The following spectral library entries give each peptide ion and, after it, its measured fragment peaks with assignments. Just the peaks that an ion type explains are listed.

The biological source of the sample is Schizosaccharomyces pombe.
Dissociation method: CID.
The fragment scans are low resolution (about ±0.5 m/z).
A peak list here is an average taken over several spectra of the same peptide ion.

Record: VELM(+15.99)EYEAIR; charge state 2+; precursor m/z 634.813
201.2/67 "a2", 229.1/103 "b2", 288.3/64 "y2", 359.2/119 "y3", 464.4/56 "y7^2"
488.4/259 "y4", 511.8/68 "y8-H2O^2", 520.9/1000 "y8^2", 625.5/775 "precursor-H2O^2", 651.3/270 "y5"
652.3/60 "y5 iso1", 780.4/375 "y6", 927.3/382 "y7", 981.3/157 "b8", 1023.6/64 "y8-NH3"
1040.5/510 "y8", 1041.6/107 "y8 iso1", 1094.5/221 "b9", 1095.4/89 "b9 iso1"
Conf.: very high

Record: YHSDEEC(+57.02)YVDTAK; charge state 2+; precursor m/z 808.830
273.0/31 "a2", 301.2/472 "b2", 319.1/77 "y3", 370.2/126 "b3-H2O", 371.1/28 "b3-H2O iso1"
503.1/59 "b4", 632.2/43 "b5", 696.3/56 "y6", 718.2/130 "y12-H2O^2", 727.6/332 "y12^2"
761.3/77 "b6", 799.7/133 "precursor-H2O^2", 856.0/104 "y7", 921.2/33 "b7", 967.3/26 "y8-H2O"
985.0/105 "y8", 1084.3/66 "b8", 1085.4/29 "b8 iso1", 1114.3/138 "y9", 1115.4/43 "y9 iso1"
1165.2/27 "b9-H2O", 1183.4/145 "b9", 1184.3/34 "b9 iso1", 1229.3/346 "y10", 1230.3/131 "y10 iso1"
1280.3/91 "b10-H2O", 1281.4/37 "b10-H2O iso1", 1298.3/335 "b10", 1299.3/180 "b10 iso1", 1316.3/1000 "y11"
1317.5/413 "y11 iso1", 1399.4/29 "b11", 1470.3/72 "b12"
Conf.: very high

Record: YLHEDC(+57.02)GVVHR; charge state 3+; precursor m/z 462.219
175.2/54 "y1", 249.2/192 "a2", 277.0/59 "b2", 312.3/111 "y2", 364.2/281 "y6^2"
370.3/558 "y9^3", 411.2/553 "y3", 412.2/120 "y3 iso1", 414.2/72 "b3", 438.2/56 "b7^2"
486.3/90 "y8^2", 487.7/70 "b8^2", 510.4/43 "y4", 554.9/1000 "y9^2", 611.4/100 "y10^2"
658.3/120 "b5", 875.3/131 "b7"
Conf.: very high

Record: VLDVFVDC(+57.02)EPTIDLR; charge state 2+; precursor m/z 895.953
288.1/142 "y2", 328.3/206 "b3", 403.3/210 "y3", 427.4/128 "b4", 574.3/193 "b5"
617.5/142 "y5", 696.5/105 "y6-H2O", 714.5/1000 "y6", 715.5/290 "y6 iso1", 788.6/254 "b7"
843.2/399 "y7", 846.4/148 "y14^2", 887.0/470 "precursor-H2O^2", 948.4/154 "b8", 1003.5/289 "y8"
1059.5/110 "b9-H2O", 1077.4/792 "b9", 1100.5/284 "y9-H2O", 1118.5/915 "y9", 1119.6/292 "y9 iso1"
1217.6/666 "y10", 1218.7/246 "y10 iso1", 1346.7/178 "y11-H2O", 1364.5/521 "y11", 1365.5/142 "y11 iso1"
1388.5/328 "b12", 1503.7/113 "b13"
Conf.: very high

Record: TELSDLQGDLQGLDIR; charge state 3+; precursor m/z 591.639
288.2/143 "y2", 351.6/73 "y6^2", 403.4/259 "y3", 407.8/67 "y7^2", 480.4/112 "b9^2"
493.9/93 "y9^2", 516.4/147 "y4", 537.0/140 "b10^2", 546.5/162 "b5", 573.3/1000 "y5"
574.4/244 "y5 iso1", 659.3/276 "b6", 686.0/279 "b13^2", 701.4/147 "y6", 743.5/68 "b14^2"
772.0/88 "y14^2", 800.1/127 "b15^2", 814.6/88 "y7", 959.5/365 "b9", 986.6/104 "y9"
Conf.: very high